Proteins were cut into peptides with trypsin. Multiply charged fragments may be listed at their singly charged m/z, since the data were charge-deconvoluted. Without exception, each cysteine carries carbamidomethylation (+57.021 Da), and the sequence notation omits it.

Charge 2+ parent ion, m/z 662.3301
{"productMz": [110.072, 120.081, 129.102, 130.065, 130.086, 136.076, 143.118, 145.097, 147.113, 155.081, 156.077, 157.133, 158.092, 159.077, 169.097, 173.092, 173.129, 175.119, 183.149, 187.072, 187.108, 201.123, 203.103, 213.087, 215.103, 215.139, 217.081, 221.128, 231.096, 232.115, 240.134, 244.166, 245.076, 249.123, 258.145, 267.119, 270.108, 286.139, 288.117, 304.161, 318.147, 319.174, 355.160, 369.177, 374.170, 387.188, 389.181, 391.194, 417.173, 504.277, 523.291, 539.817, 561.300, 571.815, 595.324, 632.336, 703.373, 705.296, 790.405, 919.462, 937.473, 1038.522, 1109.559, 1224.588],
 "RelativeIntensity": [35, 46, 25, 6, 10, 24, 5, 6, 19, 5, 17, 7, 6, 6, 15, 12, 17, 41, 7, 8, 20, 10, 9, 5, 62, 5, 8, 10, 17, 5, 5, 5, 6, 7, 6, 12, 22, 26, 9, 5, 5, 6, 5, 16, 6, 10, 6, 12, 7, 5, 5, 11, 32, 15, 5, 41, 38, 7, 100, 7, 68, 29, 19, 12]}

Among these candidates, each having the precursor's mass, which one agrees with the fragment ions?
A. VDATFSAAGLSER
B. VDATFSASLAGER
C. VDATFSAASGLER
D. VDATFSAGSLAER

Candidate A, VDATFSAAGLSER. b and y ions matched: 15 for A, 12 for B, 13 for C and 12 for D.

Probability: 99%
Peak identities:
- 175.119: y1
- 304.161: y2
- 391.194: y3
- 504.277: y4
- 561.300: y5
- 632.336: y6
- 703.373: y7
- 790.405: y8
- 937.473: y9
- 1038.522: y10
- 1109.559: y11
- 1224.588: y12
- 215.103: b2
- 286.139: b3
- 387.188: b4
- 158.092: y1-NH3
- 374.170: y3-NH3
- 919.462: y9-H2O
- 369.177: b4-H2O
- 187.108: a2
- 258.145: a3
- 145.097: internal AT-CO
- 155.081: internal AT-H2O
- 159.077: internal SA
- 173.092: internal AT
- 173.129: internal LS-CO
- 187.072: internal DA
- 201.123: internal LS
- 217.081: internal SE
- 221.128: internal TF-CO
- 249.123: internal TF
- 270.108: internal DAT-H2O
- 288.117: internal DAT
- 120.081: imm(F)